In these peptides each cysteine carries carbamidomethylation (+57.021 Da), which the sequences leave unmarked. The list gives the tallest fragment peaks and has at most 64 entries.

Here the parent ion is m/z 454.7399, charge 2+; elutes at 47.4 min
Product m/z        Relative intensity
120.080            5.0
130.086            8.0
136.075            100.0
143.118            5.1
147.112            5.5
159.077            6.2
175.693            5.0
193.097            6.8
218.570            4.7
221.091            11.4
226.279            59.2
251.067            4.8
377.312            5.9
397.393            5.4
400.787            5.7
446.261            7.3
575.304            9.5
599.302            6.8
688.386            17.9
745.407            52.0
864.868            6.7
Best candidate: YGLEEAVK (99%)
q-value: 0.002
Protein match: Uncharacterized protein (CHLRE_03g200250v5, A8IXQ5)
Residues: 201-208
Organism: Chlamydomonas reinhardtii
Assignments: 130.086: y1-NH3, 136.075: imm Y, 147.112: y1, 193.097: a2, 221.091: b2, 446.261: y4, 575.304: y5, 688.386: y6, 745.407: y7

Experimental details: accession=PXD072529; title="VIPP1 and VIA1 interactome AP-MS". The study covers Synechocystis sp. PCC 6803 and Chlamydomonas reinhardtii. The sample was digested using trypsin. Fragmentation by HCD.